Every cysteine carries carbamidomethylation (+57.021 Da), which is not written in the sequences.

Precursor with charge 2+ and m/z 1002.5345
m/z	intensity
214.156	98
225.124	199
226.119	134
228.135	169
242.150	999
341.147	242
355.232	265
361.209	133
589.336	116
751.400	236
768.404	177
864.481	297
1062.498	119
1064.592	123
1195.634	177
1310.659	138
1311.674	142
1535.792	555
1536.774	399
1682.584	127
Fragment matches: 214.156 a2, 225.124 b2-NH3, 226.119 internal-PQ, 228.135 internal-LN, 242.150 b2, 341.147 internal-PQD, 355.232 b3, 361.209 y3, 751.400 y6, 768.404 y13^2, 864.481 y7, 1064.592 y9, 1195.634 y10, 1310.659 y11, 1311.674 y11 iso1, 1535.792 y13
Top candidate: IQLNPQDMSIIYNIVDK
ID confidence: 99%
PTMs: none | Formula: C89H146N22O28S | Explained intensity: 84% | Backbone bonds with an ion: 9 of 16 | Residues the ladder does not order: I1-Q2, P5-Q6, S9-I10, Y12-I14, V15-K17

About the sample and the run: Sample details: organism: Plasmodium falciparum; strain: NF54; extract: streptavidin pull-down of biotinylated proteins; method: nanoLC-MS/MS Orbitrap Exploris 480 DDA positive mode. Peptides were produced with trypsin as the protease. Fragmentation was done with HCD.